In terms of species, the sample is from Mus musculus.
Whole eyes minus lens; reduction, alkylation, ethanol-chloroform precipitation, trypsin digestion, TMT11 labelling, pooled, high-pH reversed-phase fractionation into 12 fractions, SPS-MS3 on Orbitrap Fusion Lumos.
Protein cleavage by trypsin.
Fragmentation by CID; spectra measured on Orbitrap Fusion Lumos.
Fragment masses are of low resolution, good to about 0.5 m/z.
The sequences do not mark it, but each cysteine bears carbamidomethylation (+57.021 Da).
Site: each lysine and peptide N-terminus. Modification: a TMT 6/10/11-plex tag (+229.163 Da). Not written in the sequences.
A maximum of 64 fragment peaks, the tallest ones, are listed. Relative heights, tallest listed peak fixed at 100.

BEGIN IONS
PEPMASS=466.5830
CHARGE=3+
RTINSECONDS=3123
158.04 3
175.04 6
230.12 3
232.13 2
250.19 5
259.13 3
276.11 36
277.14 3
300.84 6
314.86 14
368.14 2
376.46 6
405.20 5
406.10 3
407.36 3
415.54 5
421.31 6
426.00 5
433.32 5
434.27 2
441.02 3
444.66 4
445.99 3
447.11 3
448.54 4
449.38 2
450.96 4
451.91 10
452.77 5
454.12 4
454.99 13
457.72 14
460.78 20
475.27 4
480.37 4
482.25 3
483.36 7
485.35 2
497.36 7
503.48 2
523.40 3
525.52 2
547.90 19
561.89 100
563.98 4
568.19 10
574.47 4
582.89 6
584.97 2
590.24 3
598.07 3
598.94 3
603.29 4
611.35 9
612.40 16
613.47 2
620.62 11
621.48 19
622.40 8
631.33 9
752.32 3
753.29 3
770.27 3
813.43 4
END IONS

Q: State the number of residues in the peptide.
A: The peptide is 8 residues long.

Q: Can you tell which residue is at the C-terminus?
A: R, that is, arginine.

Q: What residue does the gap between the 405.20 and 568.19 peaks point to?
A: gap=162.99; residue=tyrosine (Y); residue mass=163.06

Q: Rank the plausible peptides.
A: IREW(ox)YETR (confidence 90%)

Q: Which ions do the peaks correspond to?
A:
y1 175.04
y2 276.11
b3^2 314.86
y3 405.20
parent-H2O^3 460.78
b6^2 561.89
y4 568.19
b3-NH3 611.35
b7^2 612.40
y5 770.27